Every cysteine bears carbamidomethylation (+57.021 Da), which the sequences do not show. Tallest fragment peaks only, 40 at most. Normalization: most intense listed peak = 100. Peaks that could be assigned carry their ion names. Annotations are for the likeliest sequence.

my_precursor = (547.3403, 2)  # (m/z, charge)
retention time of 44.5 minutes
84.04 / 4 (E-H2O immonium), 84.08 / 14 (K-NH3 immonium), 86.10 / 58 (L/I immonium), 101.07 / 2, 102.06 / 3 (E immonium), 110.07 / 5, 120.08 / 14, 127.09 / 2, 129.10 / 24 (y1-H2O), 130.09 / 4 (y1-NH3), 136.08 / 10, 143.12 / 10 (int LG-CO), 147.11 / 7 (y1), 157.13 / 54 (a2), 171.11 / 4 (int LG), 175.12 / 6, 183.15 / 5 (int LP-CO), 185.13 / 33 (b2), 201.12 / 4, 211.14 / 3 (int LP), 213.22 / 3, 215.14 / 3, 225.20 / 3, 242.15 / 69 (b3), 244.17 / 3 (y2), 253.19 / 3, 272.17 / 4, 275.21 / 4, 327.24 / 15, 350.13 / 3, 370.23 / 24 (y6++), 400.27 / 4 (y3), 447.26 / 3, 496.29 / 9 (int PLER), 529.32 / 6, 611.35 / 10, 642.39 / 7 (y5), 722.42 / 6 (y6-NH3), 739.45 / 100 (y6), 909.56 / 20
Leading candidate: ALGLPLERPK (99%)
Chemical formula: C50H88N14O13; Precursor mass error: +0.5 ppm; Bond coverage: 7 of 9; Protein: Citrate synthase (DPMN_018783, A0A9D4NHY0); Residues: 442-451; Taxon: Dreissena polymorpha; Neutral mass: 1092.666 Da; Residues whose order the peaks leave open: A1-L2, L6-E7

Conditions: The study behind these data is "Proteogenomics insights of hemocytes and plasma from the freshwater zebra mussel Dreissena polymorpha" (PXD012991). The sample analysed here came from Dreissena polymorpha. Proteogenomic study of zebra mussel hemolymph combining RNA-seq-derived protein databases with shotgun proteomics to discover immune proteins in hemocytes and plasma. Four hemolymph-derived protein samples were analysed. Proteins were cut into peptides with trypsin. Source instrument: Q Exactive.